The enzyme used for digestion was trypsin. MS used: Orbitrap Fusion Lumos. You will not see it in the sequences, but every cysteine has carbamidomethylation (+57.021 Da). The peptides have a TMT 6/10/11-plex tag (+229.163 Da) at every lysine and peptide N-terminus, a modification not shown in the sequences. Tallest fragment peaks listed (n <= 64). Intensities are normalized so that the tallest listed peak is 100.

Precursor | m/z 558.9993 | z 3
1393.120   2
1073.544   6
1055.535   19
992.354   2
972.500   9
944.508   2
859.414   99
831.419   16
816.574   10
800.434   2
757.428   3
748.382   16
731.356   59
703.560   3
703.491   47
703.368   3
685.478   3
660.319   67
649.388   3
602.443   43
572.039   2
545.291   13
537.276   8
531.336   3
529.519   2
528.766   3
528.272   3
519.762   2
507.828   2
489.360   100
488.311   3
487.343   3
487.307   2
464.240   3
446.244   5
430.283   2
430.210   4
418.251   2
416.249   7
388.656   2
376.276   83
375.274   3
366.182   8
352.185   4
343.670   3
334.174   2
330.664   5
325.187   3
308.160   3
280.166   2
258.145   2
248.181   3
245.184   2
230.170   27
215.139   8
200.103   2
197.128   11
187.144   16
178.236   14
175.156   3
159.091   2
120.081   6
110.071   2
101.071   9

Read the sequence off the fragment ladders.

A precursor at m/z 558.9993 with charge 3+ means a neutral mass of 1673.976 Da.

y series, C-terminal residue first, counted from water plus a proton (19.018):
y1 376.276: +357.258 = K(+229.16)
y2 489.360: +113.084 = L/I
y3 602.443: +113.083 = L/I
y4 703.491: +101.048 = T
y5 816.574: +113.083 = L/I
Remainder from the last y ion to MH+: 858.41 = a gap (residues unknown)

The b series goes from the N-terminus, and its starting value is a proton (1.007):
b1 416.249: +415.242 = W with the terminal +229.16
b2 545.291: +129.042 = E
b3 660.319: +115.028 = D
b4 731.356: +71.037 = A
b5 859.414: +128.058 = Q
b6 972.500: +113.086 = L/I
b7 1073.544: +101.044 = T
From the end of the b ladder to the whole peptide (MH+, less water): 583.43 = a gap (residues unknown)

The spectrum is assigned to WEDAQITLLK, calculated mass 1673.976 Da. The masses do not tell L from I, so that choice is not read from the ladders.

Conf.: 99%
Annotation: {"Q immonium": 101.071, "W immonium": 159.091, "internal IT-CO": 187.144, "internal IT-H2O": 197.128, "internal AQ": 200.103, "internal IT": 215.139, "tag ion": 230.170, "y2²⁺": 245.184, "y1": 376.276, "b1": 416.249, "y2": 489.360, "b2": 545.291, "y3": 602.443, "b3": 660.319, "y4-H2O": 685.478, "y4": 703.491, "b4": 731.356, "y5": 816.574, "a5": 831.419, "b5": 859.414, "a6": 944.508, "b6": 972.500, "b7-H2O": 1055.535, "b7": 1073.544}